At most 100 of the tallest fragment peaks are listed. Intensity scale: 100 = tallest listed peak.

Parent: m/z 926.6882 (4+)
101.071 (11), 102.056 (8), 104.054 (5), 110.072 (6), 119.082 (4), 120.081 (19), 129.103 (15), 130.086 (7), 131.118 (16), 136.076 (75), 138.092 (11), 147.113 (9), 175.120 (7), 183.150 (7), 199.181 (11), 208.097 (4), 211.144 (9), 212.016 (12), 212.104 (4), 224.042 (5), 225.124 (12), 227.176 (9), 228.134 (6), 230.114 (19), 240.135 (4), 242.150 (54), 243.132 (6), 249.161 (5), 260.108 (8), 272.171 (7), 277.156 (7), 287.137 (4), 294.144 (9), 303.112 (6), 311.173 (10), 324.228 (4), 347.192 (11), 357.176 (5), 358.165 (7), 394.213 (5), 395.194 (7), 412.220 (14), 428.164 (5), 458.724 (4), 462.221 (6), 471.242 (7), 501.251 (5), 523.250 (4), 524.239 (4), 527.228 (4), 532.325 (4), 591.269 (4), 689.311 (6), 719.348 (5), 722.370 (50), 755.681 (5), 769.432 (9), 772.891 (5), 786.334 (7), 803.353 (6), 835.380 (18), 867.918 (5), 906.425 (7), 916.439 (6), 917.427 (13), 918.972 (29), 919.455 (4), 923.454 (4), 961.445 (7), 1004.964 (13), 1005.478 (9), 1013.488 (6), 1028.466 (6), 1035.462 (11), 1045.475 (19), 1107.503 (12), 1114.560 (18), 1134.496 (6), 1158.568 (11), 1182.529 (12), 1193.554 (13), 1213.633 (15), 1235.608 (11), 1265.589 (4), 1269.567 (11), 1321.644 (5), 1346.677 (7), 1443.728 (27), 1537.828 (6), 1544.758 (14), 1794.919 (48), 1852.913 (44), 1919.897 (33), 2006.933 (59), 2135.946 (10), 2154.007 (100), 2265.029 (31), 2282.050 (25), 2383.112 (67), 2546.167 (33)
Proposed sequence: LQMQGMNLELYTQFSGQDEAALKEQMKEDAEK, 99%
Chemical formula: C157H251N41O56S3
Monoisotopic mass: 3702.7215 Da
Precursor mass error: +0.6 ppm
Matched intensity: 55%
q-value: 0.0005
Protein match: Trigger factor (tig, P80698)
Protein positions: 324-355
Taxon: Bacillus subtilis
Precursor neutral mass: 3702.724 Da
Order taken from the database: L1-Q2, M3-Q4, G5-M6, G16-Q17, D18-L22, E24-M26, A30-E31
What each peak is: 101.071 imm. Q, 102.056 imm. E, 104.054 imm. M, 120.081 imm. F, 129.103 y(1)-H2O, 130.086 y(1)-NH3, 136.076 imm. Y, 147.113 y(1), 212.104 int(TQ-H2O), 225.124 b(2)-NH3, 228.134 int(NL), 230.114 int(TQ), 242.150 b(2), 243.132 int(LE), 249.161 int(LY-CO), 260.108 int(QM), 277.156 int(LY), 303.112 int(GMN), 347.192 y(3), 357.176 int(NLE), 462.221 y(4), 501.251 b(4), 591.269 y(5), 689.311 b(6), 719.348 y(6), 786.334 b(7)-NH3, 803.353 b(7), 867.918 y(15)^2, 916.439 b(8), 961.445 y(8)-NH3, 1028.466 b(9)-NH3, 1045.475 b(9), 1107.503 y(9), 1158.568 b(10), 1235.608 y(10), 1321.644 b(11), 1919.897 y(17), 2006.933 y(18), 2154.007 y(19), 2265.029 y(20)-NH3, 2282.050 y(20), 2383.112 y(21), 2546.167 y(22)

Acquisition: Material from Bacillus subtilis subsp. subtilis str. 168 was analysed. Experimental condition: strain: 168. Proteolysis was carried out with trypsin. Instrument: Q Exactive.